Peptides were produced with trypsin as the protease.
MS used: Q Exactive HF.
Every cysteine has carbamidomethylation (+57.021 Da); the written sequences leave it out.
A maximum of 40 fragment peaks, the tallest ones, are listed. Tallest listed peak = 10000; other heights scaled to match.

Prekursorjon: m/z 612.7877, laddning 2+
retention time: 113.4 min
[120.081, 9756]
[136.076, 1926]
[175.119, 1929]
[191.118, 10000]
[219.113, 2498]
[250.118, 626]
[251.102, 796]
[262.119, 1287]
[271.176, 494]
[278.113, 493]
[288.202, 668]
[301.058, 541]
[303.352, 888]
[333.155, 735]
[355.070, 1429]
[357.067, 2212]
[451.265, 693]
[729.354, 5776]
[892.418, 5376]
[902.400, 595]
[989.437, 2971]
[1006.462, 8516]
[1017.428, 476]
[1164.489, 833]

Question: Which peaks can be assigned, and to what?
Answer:
191.118 → a(2)
120.081 → imm. F
1006.462 → y(7)
729.354 → y(5)
892.418 → y(6)
989.437 → y(7)-NH3
219.113 → b(2)
175.119 → y(1)
136.076 → imm. Y
262.119 → FN internal
333.155 → b(3)
451.265 → y(3)
288.202 → y(2)
250.118 → NY-CO internal
271.176 → y(2)-NH3
278.113 → NY internal

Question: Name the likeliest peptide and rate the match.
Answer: AFNYDYYLR (prob. 99%)

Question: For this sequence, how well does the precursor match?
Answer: That is an error of -0.2 ppm, since the calculated m/z is 612.7878.